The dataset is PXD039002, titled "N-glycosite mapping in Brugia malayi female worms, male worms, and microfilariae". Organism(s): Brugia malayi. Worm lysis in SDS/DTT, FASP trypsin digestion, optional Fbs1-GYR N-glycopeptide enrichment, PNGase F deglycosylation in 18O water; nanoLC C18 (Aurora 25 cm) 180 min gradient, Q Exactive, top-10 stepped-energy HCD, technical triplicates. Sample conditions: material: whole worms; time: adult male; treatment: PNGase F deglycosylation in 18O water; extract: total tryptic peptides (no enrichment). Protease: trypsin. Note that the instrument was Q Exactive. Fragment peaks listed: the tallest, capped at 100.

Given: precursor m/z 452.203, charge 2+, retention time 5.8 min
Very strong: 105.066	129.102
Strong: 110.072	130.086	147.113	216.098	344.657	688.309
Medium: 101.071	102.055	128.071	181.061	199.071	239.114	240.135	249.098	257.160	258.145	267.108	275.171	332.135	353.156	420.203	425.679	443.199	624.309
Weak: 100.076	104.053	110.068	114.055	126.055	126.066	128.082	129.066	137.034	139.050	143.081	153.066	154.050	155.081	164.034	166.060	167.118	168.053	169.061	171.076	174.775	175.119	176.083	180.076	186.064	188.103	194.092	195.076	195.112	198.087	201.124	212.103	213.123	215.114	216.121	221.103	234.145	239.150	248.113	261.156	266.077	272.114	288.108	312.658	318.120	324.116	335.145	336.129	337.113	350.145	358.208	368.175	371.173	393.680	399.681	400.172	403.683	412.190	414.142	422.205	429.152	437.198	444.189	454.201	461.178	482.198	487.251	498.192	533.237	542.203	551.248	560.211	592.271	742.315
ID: SQHEM[Oxidation]QK
P(correct): 0.99
Other candidates: none
Modified residues: oxidation on M5
Calculated monoisotopic mass: 902.3916 Da
Intensity explained: 57%
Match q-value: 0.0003
Measured neutral mass: 902.391 Da
Order not fixed by the main ion series: S1-Q2
Peak annotations:
101.07,imm Q
102.06,imm E
104.05,imm M
110.07,imm H
129.10,y(1)-H2O
130.09,y(1)-NH3
147.11,y(1)
188.10,a(2)
198.09,b(2)-H2O
199.07,b(2)-NH3
216.10,b(2)
257.16,y(2)-H2O
258.15,y(2)-NH3
275.17,y(2)
312.66,y(5)-CH4SO++
335.15,b(3)-H2O
336.13,b(3)-NH3
344.66,y(5)++
353.16,b(3)
358.21,y(3)-CH4SO
399.68,y(6)-H2O++
400.17,y(6)-NH3++
414.14,int(HEM[Oxidation])
420.20,precursor-CH4SO++
422.21,y(3)
443.20,precursor-H2O++
454.20,a(4)
482.20,b(4)
487.25,y(4)-CH4SO
533.24,y(4)-H2O
542.20,int(QHEM[Oxidation])
551.25,y(4)
624.31,y(5)-CH4SO
688.31,y(5)